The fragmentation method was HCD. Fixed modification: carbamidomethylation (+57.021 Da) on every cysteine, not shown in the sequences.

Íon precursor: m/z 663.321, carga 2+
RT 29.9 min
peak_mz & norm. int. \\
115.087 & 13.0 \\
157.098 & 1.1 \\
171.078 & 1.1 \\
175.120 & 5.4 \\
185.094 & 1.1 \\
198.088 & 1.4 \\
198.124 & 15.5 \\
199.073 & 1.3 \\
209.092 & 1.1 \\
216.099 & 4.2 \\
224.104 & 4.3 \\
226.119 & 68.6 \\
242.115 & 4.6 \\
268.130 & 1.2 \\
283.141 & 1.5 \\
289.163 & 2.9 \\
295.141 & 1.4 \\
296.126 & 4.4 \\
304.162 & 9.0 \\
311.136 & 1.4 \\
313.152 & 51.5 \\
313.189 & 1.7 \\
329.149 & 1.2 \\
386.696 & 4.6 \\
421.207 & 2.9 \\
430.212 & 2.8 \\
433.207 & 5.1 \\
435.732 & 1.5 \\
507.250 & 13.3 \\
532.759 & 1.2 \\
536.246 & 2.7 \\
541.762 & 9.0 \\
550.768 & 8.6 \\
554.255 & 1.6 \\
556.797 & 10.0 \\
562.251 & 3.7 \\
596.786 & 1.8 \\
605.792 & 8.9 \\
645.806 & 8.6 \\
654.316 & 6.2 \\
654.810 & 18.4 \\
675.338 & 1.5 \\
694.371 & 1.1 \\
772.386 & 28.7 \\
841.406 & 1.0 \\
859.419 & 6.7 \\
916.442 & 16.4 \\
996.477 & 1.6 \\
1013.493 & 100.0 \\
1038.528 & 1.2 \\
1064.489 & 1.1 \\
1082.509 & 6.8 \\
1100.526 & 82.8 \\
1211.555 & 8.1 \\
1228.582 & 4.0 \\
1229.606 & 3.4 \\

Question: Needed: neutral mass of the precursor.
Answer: (m/z − 1.00728) × 2 = 1324.627 Da.

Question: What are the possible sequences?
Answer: PQSPGSPLEEER
Confidence: confident
Close rivals: none

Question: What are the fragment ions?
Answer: y9 (1013.493) | y10 (1100.526) | b2 (226.119) | b3 (313.152) | y6 (772.386) | precursor-NH3++ (654.810) | y8 (916.442) | a2 (198.124) | y9++ (507.250) | y10-H2O++ (541.762) | y2 (304.162) | y11-H2O++ (605.792) | y10++ (550.768) | y11-NH3 (1211.555) | y10-H2O (1082.509) | y7 (859.419) | precursor-H2O++ (654.316) | y1 (175.120) | y3 (433.207) | y6++ (386.696) | SPG internal (242.115) | b3-NH3 (296.126) | SPG-H2O internal (224.104) | QS internal (216.099) | y11 (1228.582) | y4 (562.251) | y7-H2O++ (421.207) | y7++ (430.212) | b6-H2O (536.246) | b6 (554.255) | y5 (675.338) | QS-H2O internal (198.088) | b3-H2O (295.141) | SPGS internal (329.149) | b2-NH3 (209.092) | SP-CO internal (157.098) | SP internal (185.094) | y7-H2O (841.406)